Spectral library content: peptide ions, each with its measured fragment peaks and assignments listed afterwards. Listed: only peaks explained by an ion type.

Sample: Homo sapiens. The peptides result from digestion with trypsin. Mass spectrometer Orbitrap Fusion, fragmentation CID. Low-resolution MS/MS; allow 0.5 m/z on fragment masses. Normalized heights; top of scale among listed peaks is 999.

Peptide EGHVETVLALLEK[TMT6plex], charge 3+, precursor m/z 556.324
309.67 54 y3^2
366.32 34 y4^2
376.23 348 y1
377.21 46 y1 isotope
468.74 105 b9^2
487.29 34 y2-18
505.30 591 y2
506.28 85 y2 isotope
516.40 39 b10-18^2
525.38 599 b10^2
550.41 100 prec-18^3
572.91 121 b11-18^2
581.99 999 b11^2
618.32 185 y3
619.33 28 y3 isotope
637.37 40 b12-18^2
646.44 565 b12^2
936.36 93 b9
937.44 27 b9 isotope
1049.51 88 b10
1050.45 38 b10 isotope
Confidence in the match: secure

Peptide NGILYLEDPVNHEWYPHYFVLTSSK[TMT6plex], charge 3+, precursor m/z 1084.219
463.26 27 y2
651.31 52 y4
764.46 46 y5
863.41 33 y6
1010.63 48 y7
1166.95 99 y17^2
1173.70 40 y8
1225.00 108 y18^2
1365.92 999 b12
1366.72 235 b12 isotope
1843.76 32 b15
Confidence in the match: secure

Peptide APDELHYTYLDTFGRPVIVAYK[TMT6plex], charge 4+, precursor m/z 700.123
376.20 391 y1
377.20 61 y1 isotope
539.26 651 y2
540.23 63 y2 isotope
610.30 229 y3
611.29 34 y3 isotope
616.47 147 y9^2
659.41 112 b17^3 or b11^2
691.20 204 b18-18^3 or y4-18
709.38 28 y4
724.09 110 b19-18^3
730.11 779 b19^3
753.80 999 b20^3
798.03 109 y12^2
808.14 270 b21^3 or b7-18
988.61 189 b17^2
1045.12 813 b18^2
1094.70 466 b19^2
1130.16 423 b20^2
Confidence in the match: secure